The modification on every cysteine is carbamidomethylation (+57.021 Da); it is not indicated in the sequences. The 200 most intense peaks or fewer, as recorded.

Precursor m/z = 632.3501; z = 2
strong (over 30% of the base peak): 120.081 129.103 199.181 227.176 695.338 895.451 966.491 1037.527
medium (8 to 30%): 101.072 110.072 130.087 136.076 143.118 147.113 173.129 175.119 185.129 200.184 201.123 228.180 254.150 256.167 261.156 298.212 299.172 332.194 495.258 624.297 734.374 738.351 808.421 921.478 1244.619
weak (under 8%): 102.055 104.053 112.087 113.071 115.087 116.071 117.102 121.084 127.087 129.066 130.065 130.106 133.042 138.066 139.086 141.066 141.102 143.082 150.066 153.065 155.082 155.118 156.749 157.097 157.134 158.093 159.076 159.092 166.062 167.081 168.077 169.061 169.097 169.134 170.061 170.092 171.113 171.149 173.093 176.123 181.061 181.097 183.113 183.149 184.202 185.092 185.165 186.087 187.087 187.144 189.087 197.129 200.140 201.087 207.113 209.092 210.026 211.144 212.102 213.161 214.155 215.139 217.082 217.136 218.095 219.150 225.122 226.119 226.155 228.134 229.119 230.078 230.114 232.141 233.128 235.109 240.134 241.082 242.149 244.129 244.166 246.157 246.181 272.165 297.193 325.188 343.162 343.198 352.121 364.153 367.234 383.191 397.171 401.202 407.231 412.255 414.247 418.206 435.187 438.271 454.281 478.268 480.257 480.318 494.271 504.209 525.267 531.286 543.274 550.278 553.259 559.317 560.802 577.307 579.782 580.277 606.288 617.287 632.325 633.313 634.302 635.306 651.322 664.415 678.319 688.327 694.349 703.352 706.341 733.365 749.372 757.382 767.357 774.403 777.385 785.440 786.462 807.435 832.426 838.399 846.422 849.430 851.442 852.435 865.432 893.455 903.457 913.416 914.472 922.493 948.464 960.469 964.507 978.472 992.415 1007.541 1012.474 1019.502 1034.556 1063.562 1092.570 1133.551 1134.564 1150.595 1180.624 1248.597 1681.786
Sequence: LLAASIAEYANK
How sure: 99%
Next best: none found
Chemical formula: C57H94N14O18
Theoretical neutral mass: 1262.6871 Da
Precursor mass error: -1.1 ppm
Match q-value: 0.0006
Precursor neutral mass: 1262.686 Da
Matched peaks:
y1	147.113
y2	261.156
y3	332.194
y4	495.258
y5	624.297
y6	695.338
y7	808.421
y8	895.451
y9	966.491
y10	1037.527
b2	227.176
b3	298.212
y1-H2O	129.103
y1-NH3	130.087
y2-NH3	244.129
y5-H2O	606.288
b5-H2O	438.271
a2	199.181
internal AA-CO	115.087
internal AS-H2O	141.066
internal AA	143.082
internal LA-CO	157.134
internal AN-CO	158.093
internal AS	159.076
internal AE-CO	173.093
internal SI-CO	173.129
internal SI-H2O	183.113
internal LA	185.129
internal AN	186.087
internal AE	201.087
internal SI	201.123
internal YA-CO	207.113
internal AAS-H2O	212.102
internal AAS	230.114
internal YA	235.109
internal LAA	256.167
internal LAAS	343.198
internal AEY	364.153
internal SIAE	401.202
internal AEYA	435.187
imm. E	102.055
imm. Y	136.076
y1-H2O isotope	130.106
a2 isotope	200.184
b2 isotope	228.180

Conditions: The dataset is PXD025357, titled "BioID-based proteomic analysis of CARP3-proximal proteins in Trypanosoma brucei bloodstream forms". The sample originates from Trypanosoma brucei. Conditions of this sample: material: cells; time: bloodstream form. Protein cleavage by trypsin. Which instrument? Q Exactive. Peaks come from MaxQuant's processed lists, in which most multiply charged fragments are given as 1+.